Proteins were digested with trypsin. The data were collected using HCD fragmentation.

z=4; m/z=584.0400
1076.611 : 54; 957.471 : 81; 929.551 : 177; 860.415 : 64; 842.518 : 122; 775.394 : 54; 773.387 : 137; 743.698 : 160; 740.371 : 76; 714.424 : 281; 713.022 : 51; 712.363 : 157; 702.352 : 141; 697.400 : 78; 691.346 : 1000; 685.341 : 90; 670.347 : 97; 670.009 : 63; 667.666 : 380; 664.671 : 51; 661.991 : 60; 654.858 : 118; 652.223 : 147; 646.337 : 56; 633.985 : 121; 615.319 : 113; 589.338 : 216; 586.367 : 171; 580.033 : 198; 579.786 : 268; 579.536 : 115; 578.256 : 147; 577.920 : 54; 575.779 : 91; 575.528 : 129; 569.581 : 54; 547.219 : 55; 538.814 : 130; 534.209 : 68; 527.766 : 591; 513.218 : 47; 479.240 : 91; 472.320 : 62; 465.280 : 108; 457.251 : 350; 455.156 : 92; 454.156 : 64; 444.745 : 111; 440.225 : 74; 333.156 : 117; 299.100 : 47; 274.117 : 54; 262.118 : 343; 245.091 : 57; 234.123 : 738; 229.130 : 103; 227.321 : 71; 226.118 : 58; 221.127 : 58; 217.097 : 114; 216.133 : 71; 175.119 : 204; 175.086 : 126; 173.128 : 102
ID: NFATSNKM[+15.9949]DMTFSKQNALLR, near certain
Modified residues: oxidation on M8 | Formula: C99H161N29O32S2 | Monoisotopic mass: 2332.1304 Da | Bond coverage: 13 of 19 | Residues whose order the peaks leave open: S5-D9, A17-L19
Labelled peaks:
1076.611 : 54 y9+; 957.471 : 81 n/a; 929.551 : 177 y8+; 860.415 : 64 n/a; 842.518 : 122 y7+; 775.394 : 54 n/a; 773.387 : 137 n/a; 743.698 : 160 n/a; 740.371 : 76 y19+++; 714.424 : 281 y6+; 713.022 : 51 n/a; 712.363 : 157 n/a; 702.352 : 141 n/a; 697.400 : 78 y6-NH3+; 691.346 : 1000 y18+++; 685.341 : 90 n/a; 670.347 : 97 n/a; 670.009 : 63 n/a; 667.666 : 380 y17+++; 664.671 : 51 n/a; 661.991 : 60 n/a; 654.858 : 118 y11++; 652.223 : 147 n/a; 646.337 : 56 n/a; 633.985 : 121 y16+++; 615.319 : 113 n/a; 589.338 : 216 y10++; 586.367 : 171 y5+; 580.033 : 198 p-NH3++++ M+1; 579.786 : 268 p-NH3++++; 579.536 : 115 p-H2O++++; 578.256 : 147 n/a; 577.920 : 54 n/a; 575.779 : 91 n/a; 575.528 : 129 n/a; 569.581 : 54 n/a; 547.219 : 55 n/a; 538.814 : 130 y9++; 534.209 : 68 n/a; 527.766 : 591 n/a; 513.218 : 47 b9++; 479.240 : 91 n/a; 472.320 : 62 y4+; 465.280 : 108 y8++; 457.251 : 350 n/a; 455.156 : 92 n/a; 454.156 : 64 n/a; 444.745 : 111 n/a; 440.225 : 74 n/a; 333.156 : 117 b3+; 299.100 : 47 n/a; 274.117 : 54 n/a; 262.118 : 343 b2+; 245.091 : 57 b2-NH3+; 234.123 : 738 a2+; 229.130 : 103 n/a; 227.321 : 71 n/a; 226.118 : 58 n/a; 221.127 : 58 n/a; 217.097 : 114 n/a; 216.133 : 71 internal SK; 175.119 : 204 y1+; 175.086 : 126 n/a; 173.128 : 102 n/a